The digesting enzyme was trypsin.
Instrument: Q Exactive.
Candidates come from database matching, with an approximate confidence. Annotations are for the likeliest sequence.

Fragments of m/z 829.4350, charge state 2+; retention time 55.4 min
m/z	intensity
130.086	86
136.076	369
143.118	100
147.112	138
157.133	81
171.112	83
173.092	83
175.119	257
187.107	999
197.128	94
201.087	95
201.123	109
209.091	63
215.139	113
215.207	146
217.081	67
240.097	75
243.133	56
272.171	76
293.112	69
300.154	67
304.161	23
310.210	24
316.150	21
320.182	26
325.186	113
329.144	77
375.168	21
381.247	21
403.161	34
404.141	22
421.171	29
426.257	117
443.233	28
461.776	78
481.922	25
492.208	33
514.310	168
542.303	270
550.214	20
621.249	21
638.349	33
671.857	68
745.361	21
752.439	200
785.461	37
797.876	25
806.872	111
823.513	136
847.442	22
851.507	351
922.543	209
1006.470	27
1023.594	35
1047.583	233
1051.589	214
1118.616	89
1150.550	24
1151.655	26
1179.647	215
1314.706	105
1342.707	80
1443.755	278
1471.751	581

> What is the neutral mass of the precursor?
The neutral mass is 1656.855 Da, from (m/z − 1.00728) × 2.

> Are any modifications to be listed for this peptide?
The answer is no.

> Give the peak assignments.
{"187.11": "y2", "1471.75": "b13", "136.08": "Y immonium", "851.51": "b8", "1443.76": "a13", "542.30": "b5", "1179.65": "b11", "1051.59": "b10", "922.54": "b9", "752.44": "b7", "514.31": "a5", "823.51": "a8", "426.26": "b8²⁺", "1314.71": "a12", "143.12": "int VA-CO", "201.09": "int AE", "197.13": "int VP", "173.09": "int AT", "171.11": "int VA", "1342.71": "b12", "461.78": "b9²⁺", "329.14": "int AEQ", "293.11": "int YE", "671.86": "b12²⁺", "300.15": "int VAE", "1023.59": "a10", "403.16": "int EQY-H2O", "492.21": "int AEQY", "638.35": "int PLVAEQ", "421.17": "int EQY", "443.23": "b4", "1151.66": "a11", "310.21": "int VPL", "381.25": "int PLVA", "316.15": "y3", "550.21": "int EQYE"}

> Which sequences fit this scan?
RATNVPLVAEQYEPA (high, 99%)

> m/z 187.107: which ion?
The ion observed at m/z 187.107 is y2. It represents the last 2 residues (PA), charge 1+.

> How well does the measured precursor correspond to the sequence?
The deviation from the calculated m/z of 829.4308 is +5.0 ppm.

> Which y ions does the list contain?
y2 and y3.

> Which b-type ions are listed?
b4, b5, b7, b8, b9, b10, b11, b12 and b13.